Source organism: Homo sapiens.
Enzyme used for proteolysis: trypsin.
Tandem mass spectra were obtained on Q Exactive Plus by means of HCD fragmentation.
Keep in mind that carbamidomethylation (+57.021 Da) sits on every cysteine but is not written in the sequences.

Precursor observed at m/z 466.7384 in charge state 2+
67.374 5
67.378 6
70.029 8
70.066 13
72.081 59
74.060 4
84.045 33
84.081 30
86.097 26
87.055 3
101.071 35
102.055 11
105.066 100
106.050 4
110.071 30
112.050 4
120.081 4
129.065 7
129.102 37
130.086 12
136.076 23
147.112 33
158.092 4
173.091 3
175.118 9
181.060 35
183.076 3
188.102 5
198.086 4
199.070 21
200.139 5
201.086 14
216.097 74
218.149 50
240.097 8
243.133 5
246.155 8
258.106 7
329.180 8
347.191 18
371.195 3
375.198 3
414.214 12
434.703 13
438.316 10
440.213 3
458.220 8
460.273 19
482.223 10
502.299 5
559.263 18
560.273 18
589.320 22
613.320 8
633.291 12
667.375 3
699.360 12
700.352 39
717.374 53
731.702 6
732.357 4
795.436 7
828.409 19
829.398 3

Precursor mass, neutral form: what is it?
The calculation (m/z − 1.00728) × 2 returns 931.462 Da.

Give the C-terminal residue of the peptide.
Lysine (K).

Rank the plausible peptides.
1. SQQELEAK 0.99

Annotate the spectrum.
84.045 [immonium E-H2O]; 84.081 [immonium K-NH3]; 86.097 [immonium L/I]; 101.071 [immonium Q]; 102.055 [immonium E]; 129.102 [y_1-H2O]; 130.086 [y_1-NH3]; 147.112 [y_1]; 173.091 [int. EA-CO]; 183.076 [int. EA-H2O]; 188.102 [a_2]; 198.086 [b_2-H2O]; 199.070 [b_2-NH3]; 200.139 [y_2-H2O]; 201.086 [int. EA]; 216.097 [b_2]; 218.149 [y_2]; 240.097 [int. QE-H2O]; 243.133 [int. EL]; 258.106 [int. QE]; 329.180 [y_3-H2O]; 347.191 [y_3]; 414.214 [y_7-H2O++]; 458.220 [precursor-NH3++]; 460.273 [y_4]; 589.320 [y_5]; 699.360 [y_6-H2O]; 700.352 [y_6-NH3]; 717.374 [y_6]; 828.409 [y_7-NH3]

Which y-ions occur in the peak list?
y1, y2, y3, y4, y5 and y6.

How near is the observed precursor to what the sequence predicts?
Calc. m/z 466.7378, error +1.3 ppm.

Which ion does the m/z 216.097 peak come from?
The annotation at m/z 216.097 is b_2, which stands for the first 2 residues (SQ), charge 1+.

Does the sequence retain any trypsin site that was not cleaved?
Count: 0.